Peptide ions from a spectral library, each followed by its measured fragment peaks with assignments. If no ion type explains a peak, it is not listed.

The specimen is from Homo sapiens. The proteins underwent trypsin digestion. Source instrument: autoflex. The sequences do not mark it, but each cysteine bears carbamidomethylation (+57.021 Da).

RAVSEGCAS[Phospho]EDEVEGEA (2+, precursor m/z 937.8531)
- 405.154 = 3696 [y(4)]
- 515.220 = 4308 [b(10)-H3PO4^2]
- 543.283 = 3686 [b(5)]
- 572.746 = 2420 [b(11)-H3PO4^2]
- 600.310 = 4318 [b(6)]
- 637.259 = 10000 [b(12)-H3PO4^2]
- 686.251 = 5953 [b(12)^2]
- 735.779 = 2267 [b(13)^2]
- 736.287 = 3543 [b(13)^2 M+1]
- 760.339 = 2736 [b(7)]
- 779.827 = 2616 [b(15)-H3PO4^2]
- 780.325 = 3980 [b(15)-H3PO4^2 M+1]
- 791.295 = 1657 [b(14)-H2O^2]
- 800.302 = 4066 [b(14)^2]
- 800.803 = 5526 [b(14)^2 M+1]
- 831.372 = 9464 [b(8)]
- 888.879 = 3294 [precursor-H3PO4^2]
- 1371.506 = 2409 [b(12)]
Est. probability: 99%

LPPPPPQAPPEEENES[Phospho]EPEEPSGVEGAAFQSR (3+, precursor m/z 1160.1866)
- 262.152 = 533 [y(2)]
- 356.143 = 1849 [internal PEE]
- 405.245 = 585 [b(4)]
- 523.141 = 511 [internal ES[Phospho]EP]
- 537.272 = 2847 [y(4)]
- 588.312 = 862 [internal PPPPQA]
- 603.294 = 8374 [y(12)^2]
- 608.311 = 4778 [y(5)]
- 679.349 = 596 [y(6)]
- 736.369 = 5273 [y(7)]
- 772.362 = 1017 [y(15)-NH3^2]
- 780.864 = 10000 [y(15)^2]
- 798.449 = 9917 [b(8)]
- 865.412 = 5527 [y(8)]
- 895.493 = 650 [b(9)]
- 928.878 = 582 [y(17)^2]
- 964.476 = 590 [y(9)]
- 1021.507 = 1559 [y(10)]
- 1121.599 = 987 [b(11)]
- 1127.516 = 3953 [precursor-H3PO4^3]
- 1205.586 = 4922 [y(12)]
- 1250.633 = 615 [b(12)]
- 1341.070 = 680 [y(24)^2]
- 1379.692 = 699 [b(13)]
Est. probability: 99%

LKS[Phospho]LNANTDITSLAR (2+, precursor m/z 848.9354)
- 242.185 = 1676 [b(2)]
- 446.271 = 793 [y(4)]
- 522.260 = 507 [b(4)]
- 547.319 = 1394 [y(5)]
- 609.362 = 465 [b(6)-H3PO4]
- 636.307 = 470 [b(5)]
- 660.402 = 1382 [y(6)]
- 679.348 = 632 [y(13)-H3PO4^2]
- 690.326 = 407 [b(6)-NH3]
- 707.350 = 652 [b(6)]
- 723.410 = 399 [b(7)-H3PO4]
- 743.406 = 904 [y(14)-H3PO4^2]
- 743.903 = 1232 [y(14)-H3PO4^2 M+1]
- 757.405 = 1230 [y(7)-H2O]
- 775.430 = 2505 [y(7)]
- 783.889 = 370 [y(14)-NH3^2]
- 799.944 = 7983 [precursor-H3PO4^2]
- 800.445 = 10000 [precursor-H3PO4^2 M+1]
- 839.924 = 417 [precursor-H2O^2]
- 840.420 = 1414 [precursor-NH3^2]
- 840.923 = 1968 [precursor-NH3^2 M+1]
- 876.471 = 1506 [y(8)]
- 990.519 = 3369 [y(9)]
- 1061.552 = 2048 [y(10)]
- 1175.590 = 1274 [y(11)]
- 1288.667 = 674 [y(12)]
- 1357.713 = 786 [y(13)-H3PO4]
- 1358.708 = 862 [y(13)-H3PO4 M+1]
Est. probability: 99%

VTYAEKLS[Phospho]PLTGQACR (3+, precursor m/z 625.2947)
- 486.264 = 928 [b(9)-H3PO4^2]
- 558.592 = 907 [y(14)^3]
- 591.267 = 4246 [y(5)]
- 592.639 = 2347 [precursor-H3PO4^3]
- 619.291 = 2285 [precursor-H2O^3]
- 692.309 = 10000 [y(6)]
- 706.863 = 3179 [y(13)-H3PO4^2]
- 720.333 = 3538 [y(12)^2]
- 755.852 = 8315 [y(13)^2]
- 788.398 = 8442 [y(14)-H3PO4^2]
- 828.876 = 1004 [y(14)-NH3^2]
- 837.385 = 9209 [y(14)^2]
- 838.923 = 2181 [y(15)-H3PO4^2]
- 874.460 = 1772 [b(8)-H3PO4]
- 887.907 = 4106 [y(15)^2]
- 902.448 = 2230 [y(8)]
- 1084.556 = 1053 [y(10)-H3PO4]
Est. probability: 99%